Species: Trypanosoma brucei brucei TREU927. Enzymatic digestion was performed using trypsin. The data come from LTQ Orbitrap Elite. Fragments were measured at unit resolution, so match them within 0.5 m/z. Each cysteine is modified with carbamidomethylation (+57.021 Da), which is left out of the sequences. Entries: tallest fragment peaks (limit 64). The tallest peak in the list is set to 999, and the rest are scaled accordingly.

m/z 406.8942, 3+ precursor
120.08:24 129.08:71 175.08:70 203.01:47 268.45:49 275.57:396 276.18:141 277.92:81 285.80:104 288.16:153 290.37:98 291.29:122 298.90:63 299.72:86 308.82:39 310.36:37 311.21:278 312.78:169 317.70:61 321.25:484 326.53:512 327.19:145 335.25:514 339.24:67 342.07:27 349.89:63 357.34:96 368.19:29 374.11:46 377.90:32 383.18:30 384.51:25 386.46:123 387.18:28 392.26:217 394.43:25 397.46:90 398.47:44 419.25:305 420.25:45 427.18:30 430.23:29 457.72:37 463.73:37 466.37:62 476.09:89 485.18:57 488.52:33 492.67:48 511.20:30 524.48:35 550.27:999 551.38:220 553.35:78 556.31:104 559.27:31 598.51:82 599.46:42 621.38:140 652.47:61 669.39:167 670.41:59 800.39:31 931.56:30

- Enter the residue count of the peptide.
  Number of residues: 10.

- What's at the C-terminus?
  R (arginine).

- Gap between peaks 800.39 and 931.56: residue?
  The interval measures 131.17 and matches methionine (M), residue mass 131.04.

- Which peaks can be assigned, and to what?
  {"175.08": "y1", "275.57": "y4²⁺", "288.16": "y2", "299.72": "b5²⁺", "311.21": "y5²⁺", "335.25": "b6²⁺", "419.25": "y3", "420.25": "y3 iso1", "466.37": "b8²⁺", "485.18": "b4", "550.27": "y4", "551.38": "y4 iso1", "553.35": "y9²⁺", "621.38": "y5", "669.39": "b6", "670.41": "b6 iso1", "800.39": "b7", "931.56": "b8"}

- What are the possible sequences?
  IKENLAMMIR (99%)

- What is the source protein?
  pyruvate dehydrogenase (acetyl-transferring) (Tb10.389.0890, Q388X3), residues 47 to 56.

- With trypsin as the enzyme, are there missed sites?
  Number missed: 1, directly after K2.

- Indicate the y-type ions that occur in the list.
  y1, y2, y3, y4, y5 and y9.